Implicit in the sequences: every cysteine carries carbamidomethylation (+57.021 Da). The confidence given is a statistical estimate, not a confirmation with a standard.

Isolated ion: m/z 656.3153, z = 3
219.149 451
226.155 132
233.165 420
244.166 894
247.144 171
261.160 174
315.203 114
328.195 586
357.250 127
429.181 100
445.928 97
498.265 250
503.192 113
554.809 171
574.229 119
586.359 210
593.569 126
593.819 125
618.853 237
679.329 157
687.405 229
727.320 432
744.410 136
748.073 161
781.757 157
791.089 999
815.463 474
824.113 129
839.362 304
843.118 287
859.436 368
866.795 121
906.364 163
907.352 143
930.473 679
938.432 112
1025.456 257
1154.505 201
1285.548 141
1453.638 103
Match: FLDGNEM[Oxidation]TLADCNLLPK (prob. 0.90)
Modified residues: oxidation on M7 | Chemical formula: C84H135N21O29S2 | Calculated monoisotopic mass: 1965.9176 Da | Precursor mass error: +3.3 ppm | Bonds covered: 6 of 16 | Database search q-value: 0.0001 | Taxon: Homo sapiens
Matched peaks:
226.16  y2-H2O
233.17  a2
244.17  y2
261.16  b2
357.25  y3
503.19  int DCNL
744.41  y6
859.44  y7
906.36  b8-H2O
907.35  b8-NH3
930.47  y8
Likely also present: FVYTPAMESVCGYFHR [z=3] - b2 247.14, y5 679.33, y6 839.36, y7 938.43, y9 1154.51, y10 1285.55, y12 1453.64

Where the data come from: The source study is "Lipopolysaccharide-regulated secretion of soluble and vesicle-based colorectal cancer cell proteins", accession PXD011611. Biological source: Homo sapiens. The sample: health: colorectal cancer. Proteolytic enzyme: trypsin. Spectra were recorded on Q Exactive using HCD fragmentation.